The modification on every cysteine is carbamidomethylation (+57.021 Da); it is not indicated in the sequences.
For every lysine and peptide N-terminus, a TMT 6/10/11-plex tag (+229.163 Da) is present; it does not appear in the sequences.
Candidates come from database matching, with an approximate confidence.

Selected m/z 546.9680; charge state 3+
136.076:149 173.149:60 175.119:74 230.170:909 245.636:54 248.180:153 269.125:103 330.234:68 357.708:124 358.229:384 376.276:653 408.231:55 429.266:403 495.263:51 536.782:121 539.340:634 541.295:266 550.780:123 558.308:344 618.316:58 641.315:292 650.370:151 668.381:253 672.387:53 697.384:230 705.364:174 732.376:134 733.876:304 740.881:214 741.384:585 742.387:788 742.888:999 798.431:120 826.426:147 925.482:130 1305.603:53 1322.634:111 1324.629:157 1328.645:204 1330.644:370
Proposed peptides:
- QAEREQEYK	99%
Chemical formula: C65[13C]8H117N17[15N]2O23
Matched intensity: 48%
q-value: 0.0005
Protein: Misshapen-like kinase 1 (MINK1, Q8N4C8)
Position in protein: 444-452
Residues the ladder does not order: E5-Q6
Marked peaks: 136.08 -> imm Y; 230.17 -> intact tag; 330.23 -> a1; 357.71 -> b4++; 358.23 -> b1; 376.28 -> y1; 429.27 -> b2; 539.34 -> y2; 541.30 -> y6++; 550.78 -> b7++; 558.31 -> b3; 650.37 -> y3-H2O; 668.38 -> y3; 697.38 -> b4-NH3; 826.43 -> b5-NH3; 925.48 -> y5

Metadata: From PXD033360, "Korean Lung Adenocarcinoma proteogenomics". The sample is from Homo sapiens. The sample: material: lung tissue; clinical group: never-smoker lung adenocarcinoma without EGFR or ALK alteration; extract: tryptic peptides, high-pH reversed-phase fraction, global proteome; fraction: 12. The digestion used trypsin. The instrument in this experiment was Q Exactive; ions were fragmented by HCD.